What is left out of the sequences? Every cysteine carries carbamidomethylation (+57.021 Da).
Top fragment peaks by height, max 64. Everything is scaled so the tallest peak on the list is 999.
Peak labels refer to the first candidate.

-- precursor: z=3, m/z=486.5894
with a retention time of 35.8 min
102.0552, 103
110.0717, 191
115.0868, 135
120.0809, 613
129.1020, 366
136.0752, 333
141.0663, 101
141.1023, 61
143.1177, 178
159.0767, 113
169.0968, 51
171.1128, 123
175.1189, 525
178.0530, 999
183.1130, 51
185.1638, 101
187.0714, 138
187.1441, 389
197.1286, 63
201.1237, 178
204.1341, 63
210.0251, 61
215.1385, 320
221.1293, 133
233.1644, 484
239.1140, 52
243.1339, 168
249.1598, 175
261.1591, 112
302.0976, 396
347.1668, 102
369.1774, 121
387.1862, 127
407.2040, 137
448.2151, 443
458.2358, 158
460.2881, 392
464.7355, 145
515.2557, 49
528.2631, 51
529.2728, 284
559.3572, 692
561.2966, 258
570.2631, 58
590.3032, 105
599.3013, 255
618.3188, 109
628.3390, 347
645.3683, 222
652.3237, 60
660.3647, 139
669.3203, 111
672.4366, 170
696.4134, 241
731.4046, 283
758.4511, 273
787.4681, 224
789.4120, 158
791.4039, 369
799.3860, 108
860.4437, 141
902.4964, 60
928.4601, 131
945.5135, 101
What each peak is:
ion	m/z
y1 +R	175.12
y4 +GPE	458.24
y5 +A	529.27
y6 +V	628.34
y7 +Y	791.40
y8 +H	928.46
y8 2+	464.74
y9 2+ +T	515.26
y11 2+ +PA	599.30
b2 +IF	261.16
y11-H2O 2+	590.30
a2	233.16
internal PATH	407.20
internal PATHY	570.26
imm(E)	102.06
imm(H)	110.07
imm(F)	120.08
imm(Y)	136.08
Candidates: {"IFPATHYVAGPER": 0.99}
Formula: C68H100N18O18
Monoisotopic mass: 1456.7463 Da
Share of listed intensity explained: 33%
Backbone bonds with an ion: 8 of 12
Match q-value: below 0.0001
Source protein: UvrABC system protein B (uvrB, A0A9R0P1R4)
Taxon: Amycolatopsis mediterranei
Observed mass: 1456.746 Da
Residues whose order the peaks leave open: I1-F2, P3-A4, G10-E12
Further peaks fit a co-eluting peptide: ADDIVTAIR [z=2] - b2 187.07, b3 302.10, y4 460.29, y5 559.36, y6 672.44, y7 787.47, y8 902.50

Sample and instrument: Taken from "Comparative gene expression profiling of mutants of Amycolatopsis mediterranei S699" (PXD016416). The sample was obtained from Amycolatopsis mediterranei S699. Sample details: material: cells. Digestion of the proteins employed trypsin. MS/MS acquired on Q Exactive.